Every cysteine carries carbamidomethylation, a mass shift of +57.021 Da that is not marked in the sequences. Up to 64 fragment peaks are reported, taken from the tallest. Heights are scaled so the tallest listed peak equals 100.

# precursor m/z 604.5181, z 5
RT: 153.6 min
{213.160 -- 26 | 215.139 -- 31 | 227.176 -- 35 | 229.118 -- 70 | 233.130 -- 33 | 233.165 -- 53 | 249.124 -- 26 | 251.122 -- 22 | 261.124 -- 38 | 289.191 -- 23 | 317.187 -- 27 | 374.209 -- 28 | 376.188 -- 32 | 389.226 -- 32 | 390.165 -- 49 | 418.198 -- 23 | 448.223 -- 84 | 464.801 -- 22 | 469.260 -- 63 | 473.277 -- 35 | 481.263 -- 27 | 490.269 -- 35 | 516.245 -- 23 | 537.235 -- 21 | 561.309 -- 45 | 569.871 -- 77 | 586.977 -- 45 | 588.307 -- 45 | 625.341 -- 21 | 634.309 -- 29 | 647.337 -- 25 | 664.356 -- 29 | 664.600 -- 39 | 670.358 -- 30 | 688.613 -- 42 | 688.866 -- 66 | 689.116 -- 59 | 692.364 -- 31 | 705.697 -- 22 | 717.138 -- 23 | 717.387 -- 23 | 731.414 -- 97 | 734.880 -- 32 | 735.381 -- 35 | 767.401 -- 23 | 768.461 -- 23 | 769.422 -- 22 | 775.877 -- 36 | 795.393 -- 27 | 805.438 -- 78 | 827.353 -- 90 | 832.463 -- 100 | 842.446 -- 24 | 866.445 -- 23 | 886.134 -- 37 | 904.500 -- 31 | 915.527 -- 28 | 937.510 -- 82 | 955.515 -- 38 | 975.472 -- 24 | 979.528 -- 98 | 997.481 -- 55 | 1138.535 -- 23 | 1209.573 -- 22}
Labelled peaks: 464.801 y9++ | 569.871 y11++ | 827.353 b14++
Match: GM(+15.99)HPNKEEHESFVDINPLTGIILRGAK
P(correct): 0.60
Measured neutral mass: 3017.554 Da

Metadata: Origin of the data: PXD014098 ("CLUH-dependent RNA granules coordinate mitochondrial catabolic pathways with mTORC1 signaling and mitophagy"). The sample analysed here came from Mus musculus. Digestion: trypsin. Which instrument and fragmentation? Q Exactive and HCD.